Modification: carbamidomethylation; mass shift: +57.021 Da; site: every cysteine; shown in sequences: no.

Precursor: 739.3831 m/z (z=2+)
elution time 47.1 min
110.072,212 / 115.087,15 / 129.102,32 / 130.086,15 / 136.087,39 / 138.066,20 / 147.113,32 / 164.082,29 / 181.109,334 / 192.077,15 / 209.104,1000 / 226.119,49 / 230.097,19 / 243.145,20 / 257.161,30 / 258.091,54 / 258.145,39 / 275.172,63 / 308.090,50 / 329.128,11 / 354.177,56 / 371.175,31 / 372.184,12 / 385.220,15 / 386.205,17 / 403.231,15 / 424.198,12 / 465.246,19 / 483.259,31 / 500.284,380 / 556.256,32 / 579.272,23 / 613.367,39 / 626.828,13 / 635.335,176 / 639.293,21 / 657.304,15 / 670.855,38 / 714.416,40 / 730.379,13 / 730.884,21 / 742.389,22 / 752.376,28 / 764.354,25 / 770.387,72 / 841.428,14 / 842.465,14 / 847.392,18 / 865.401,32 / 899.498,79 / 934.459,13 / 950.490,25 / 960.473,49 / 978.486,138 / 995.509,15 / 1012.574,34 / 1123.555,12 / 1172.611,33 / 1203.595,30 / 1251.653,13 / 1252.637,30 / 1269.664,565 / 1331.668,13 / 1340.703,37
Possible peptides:
* HAPCLGQTLPQQK (secure)
Bond coverage: 11 of 12
From protein: Putative salivary protein (8037993, Q4PN05)
Organism: Ixodes scapularis
Neutral mass: 1476.752 Da
Order not fixed by the main ion series: G6-Q7
What each peak is: 110.072: H immonium, 129.102: y(1)-H2O, 130.086: y(1)-NH3, 147.113: y(1), 181.109: a(2), 209.104: b(2), 226.119: internal PQ, 230.097: internal PC-CO, 257.161: y(2)-H2O, 258.091: internal PC, 258.145: y(2)-NH3, 275.172: y(2), 329.128: internal APC, 354.177: internal PQQ, 371.175: internal PCL, 385.220: y(3)-H2O, 386.205: y(3)-NH3, 403.231: y(3), 424.198: b(8)-H2O++, 483.259: y(4)-NH3, 500.284: y(4), 556.256: internal PCLGQ, 579.272: b(5), 613.367: y(5), 626.828: y(11)-NH3++, 635.335: y(11)++, 657.304: internal PCLGQT, 670.855: y(12)++, 714.416: y(6), 730.379: prec-H2O++, 730.884: prec-H2O++ M+1, 764.354: b(7), 847.392: b(8)-H2O, 865.401: b(8), 899.498: y(8), 950.490: a(9), 960.473: b(9)-H2O, 978.486: b(9), 1012.574: y(9), 1172.611: y(10), 1203.595: b(11), 1251.653: y(11)-H2O, 1252.637: y(11)-NH3, 1269.664: y(11), 1340.703: y(12)

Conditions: Sample conditions: organism: Ixodes scapularis; material: saliva. Digest: trypsin. Mass spectrometer used: Q Exactive.